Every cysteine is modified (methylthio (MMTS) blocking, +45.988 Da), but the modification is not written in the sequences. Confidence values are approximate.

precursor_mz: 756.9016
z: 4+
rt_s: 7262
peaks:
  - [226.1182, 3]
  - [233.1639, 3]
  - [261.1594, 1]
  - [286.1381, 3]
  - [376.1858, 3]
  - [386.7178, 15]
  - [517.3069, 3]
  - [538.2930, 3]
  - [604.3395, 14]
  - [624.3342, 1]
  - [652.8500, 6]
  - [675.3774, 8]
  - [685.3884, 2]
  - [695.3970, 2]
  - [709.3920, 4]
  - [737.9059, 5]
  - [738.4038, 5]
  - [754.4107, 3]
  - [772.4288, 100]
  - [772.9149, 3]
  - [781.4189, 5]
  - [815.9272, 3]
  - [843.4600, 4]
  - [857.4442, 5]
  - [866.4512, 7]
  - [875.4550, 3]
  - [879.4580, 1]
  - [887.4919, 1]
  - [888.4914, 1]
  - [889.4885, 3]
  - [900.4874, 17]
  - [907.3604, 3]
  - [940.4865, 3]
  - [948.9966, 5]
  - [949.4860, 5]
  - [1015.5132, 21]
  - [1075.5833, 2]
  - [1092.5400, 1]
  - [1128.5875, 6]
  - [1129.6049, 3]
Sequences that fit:
#1 NKTELVHGPVTAGLGSSTFLDGAPASSAAIR [99%]
PTMs: none
Elemental formula: C131H214N38O44
Monoisotopic mass: 3023.5676 Da
Bonds covered: 17 of 30
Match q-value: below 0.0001
Protein: Protein PAL1 (PAL1, Q05518)
Protein positions: 341-371
Matched peaks: y8 at 772.43; y11 at 1015.51; y10 at 900.49; y8²⁺ at 386.72; y6 at 604.34; y7 at 675.38; b18-H2O²⁺ at 866.45; y12 at 1128.59; b13²⁺ at 652.85; b16²⁺ at 781.42; b15²⁺ isotope at 738.40; b15²⁺ at 737.91; b19²⁺ at 949.00; b14²⁺ at 709.39; y9 at 843.46; b2-NH3 at 226.12; FLD internal at 376.19; b18²⁺ at 875.46; FL-CO internal at 233.16; b17-H2O²⁺ at 815.93; LDG internal at 286.14; b10²⁺ at 538.29; b19-NH3²⁺ at 940.49; y5 at 517.31; b16-NH3²⁺ at 772.91; y8-H2O at 754.41; b6 at 685.39; b10 at 1075.58; b8 at 879.46; b12²⁺ at 624.33; FL internal at 261.16

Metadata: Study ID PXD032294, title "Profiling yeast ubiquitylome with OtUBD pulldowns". The specimen is from Saccharomyces cerevisiae. Protease for the digest: trypsin. Instrument | Q Exactive.